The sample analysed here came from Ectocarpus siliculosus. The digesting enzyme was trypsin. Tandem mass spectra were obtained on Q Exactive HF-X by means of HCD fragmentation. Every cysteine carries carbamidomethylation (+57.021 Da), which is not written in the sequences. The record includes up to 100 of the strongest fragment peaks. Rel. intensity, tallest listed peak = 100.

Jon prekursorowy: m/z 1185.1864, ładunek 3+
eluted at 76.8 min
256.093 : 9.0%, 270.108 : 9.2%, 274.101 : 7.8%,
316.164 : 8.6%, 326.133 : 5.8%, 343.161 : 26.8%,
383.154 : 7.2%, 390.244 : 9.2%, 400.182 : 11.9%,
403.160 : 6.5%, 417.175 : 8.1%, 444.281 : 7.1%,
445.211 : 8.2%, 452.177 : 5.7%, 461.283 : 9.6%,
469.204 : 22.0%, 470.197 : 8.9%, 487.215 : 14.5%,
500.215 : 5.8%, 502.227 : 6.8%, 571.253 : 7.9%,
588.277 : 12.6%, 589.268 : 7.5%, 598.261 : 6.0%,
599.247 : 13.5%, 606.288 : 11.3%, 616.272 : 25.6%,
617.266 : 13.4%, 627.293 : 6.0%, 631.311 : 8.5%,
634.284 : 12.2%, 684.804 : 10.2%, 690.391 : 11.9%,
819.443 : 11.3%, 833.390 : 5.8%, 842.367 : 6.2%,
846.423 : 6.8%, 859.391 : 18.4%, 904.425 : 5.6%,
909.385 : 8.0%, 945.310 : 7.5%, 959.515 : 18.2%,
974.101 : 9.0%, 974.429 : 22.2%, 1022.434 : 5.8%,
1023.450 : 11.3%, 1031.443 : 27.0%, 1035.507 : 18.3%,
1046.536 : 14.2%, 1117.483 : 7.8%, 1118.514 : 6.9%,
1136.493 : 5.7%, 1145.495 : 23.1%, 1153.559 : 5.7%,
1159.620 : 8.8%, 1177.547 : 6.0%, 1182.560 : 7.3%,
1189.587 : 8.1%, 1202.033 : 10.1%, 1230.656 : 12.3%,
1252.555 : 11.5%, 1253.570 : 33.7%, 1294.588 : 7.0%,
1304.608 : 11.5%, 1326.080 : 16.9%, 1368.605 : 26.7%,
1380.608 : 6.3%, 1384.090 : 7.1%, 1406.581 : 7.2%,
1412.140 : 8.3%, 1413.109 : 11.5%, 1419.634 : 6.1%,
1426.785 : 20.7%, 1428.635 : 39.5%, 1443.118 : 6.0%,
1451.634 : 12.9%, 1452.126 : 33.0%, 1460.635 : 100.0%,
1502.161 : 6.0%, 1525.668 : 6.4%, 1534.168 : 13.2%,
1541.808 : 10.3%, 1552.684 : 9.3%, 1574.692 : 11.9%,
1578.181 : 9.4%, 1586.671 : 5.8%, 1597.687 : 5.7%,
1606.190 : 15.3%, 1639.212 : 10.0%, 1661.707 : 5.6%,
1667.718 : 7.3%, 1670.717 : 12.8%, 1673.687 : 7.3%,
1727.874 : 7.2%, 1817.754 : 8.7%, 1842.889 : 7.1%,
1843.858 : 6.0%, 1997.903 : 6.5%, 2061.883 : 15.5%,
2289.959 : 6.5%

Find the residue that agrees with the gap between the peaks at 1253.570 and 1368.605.
gap=115.035; residue=aspartate (D); residue mass=115.027

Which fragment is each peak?
390.244: y3 +SKR, 461.283: y4 +A, 690.391: y6 +TQ, 819.443: y7 +E, 1035.507: y9 +SE, 1253.570: y11 +AM[Oxidation], 627.293: y11++, 1368.605: y12 +D, 684.804: y12++, 1586.671: y13 +W[Dioxidation], 1673.687: y14 +S, 1817.754: y16 +GS, 909.385: y16++, 2061.883: y18 +PF, 1031.443: y18++, 2289.959: y21 +GGN, 1145.495: y21++, 1202.033: y22++ +L, 1252.555: y23++ +T, 1326.080: y24++ +F, 1460.635: y27++ +PGD, 1534.168: y28++ +F, 1606.190: y30++ +GS, 1670.717: y31++ +E, 343.161: b3 +NVE, 400.182: b4 +G, 487.215: b5 +S, 634.284: b6 +F, 1189.587: y11-CH4SO, 1304.608: y12-CH4SO, 1022.434: y18-H2O++, 1136.493: y21-H2O++, 1428.635: y27-CH4SO++, 1451.634: y27-H2O++, 1452.126: y27-NH3++, 1525.668: y28-NH3++, 1597.687: y30-NH3++, 1661.707: y31-H2O++, 326.133: b3-NH3, 383.154: b4-NH3, 469.204: b5-H2O, 616.272: b6-H2O, 617.266: b6-NH3, 606.288: a6, 270.108: PGD internal, 417.175: FPGD internal, 631.311: PGDFTL internal

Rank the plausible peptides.
* NVEGSFPGDFTLGGNPFGSSW[Dioxidation]DAM[Oxidation]SEETQASKR 90%